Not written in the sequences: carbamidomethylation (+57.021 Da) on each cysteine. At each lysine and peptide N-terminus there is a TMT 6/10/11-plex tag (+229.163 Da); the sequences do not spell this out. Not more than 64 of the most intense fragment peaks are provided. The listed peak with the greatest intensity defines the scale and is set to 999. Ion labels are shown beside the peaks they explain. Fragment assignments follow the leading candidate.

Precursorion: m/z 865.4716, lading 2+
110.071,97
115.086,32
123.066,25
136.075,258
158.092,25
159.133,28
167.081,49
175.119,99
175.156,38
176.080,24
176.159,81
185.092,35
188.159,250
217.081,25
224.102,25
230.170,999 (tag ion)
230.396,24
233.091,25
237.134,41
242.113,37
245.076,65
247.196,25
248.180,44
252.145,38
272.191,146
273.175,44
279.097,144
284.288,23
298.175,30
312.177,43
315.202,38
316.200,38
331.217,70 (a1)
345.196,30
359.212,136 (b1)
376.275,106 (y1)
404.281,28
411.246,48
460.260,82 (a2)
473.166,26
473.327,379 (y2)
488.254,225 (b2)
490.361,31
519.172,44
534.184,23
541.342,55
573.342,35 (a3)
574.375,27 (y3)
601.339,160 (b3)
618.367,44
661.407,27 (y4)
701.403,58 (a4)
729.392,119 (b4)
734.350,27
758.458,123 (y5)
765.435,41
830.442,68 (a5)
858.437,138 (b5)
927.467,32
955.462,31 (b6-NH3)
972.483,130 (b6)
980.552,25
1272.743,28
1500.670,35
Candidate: EELQENPSTPK (99%)
Molecular formula: C69[13C]8H126N16[15N]2O26
Monoisotopic mass: 1728.9300 Da
Backbone bonds with an ion: 10 of 10
Taxon: Homo sapiens
Measured neutral mass: 1728.929 Da

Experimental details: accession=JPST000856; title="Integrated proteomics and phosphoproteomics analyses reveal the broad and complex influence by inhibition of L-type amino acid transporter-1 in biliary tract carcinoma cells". Material from Homo sapiens was analysed. Sample conditions: strain: KKU-100; material: biliary tract cancer cells; extract: whole proteome. The digesting enzyme was trypsin. Instrument used: Q Exactive.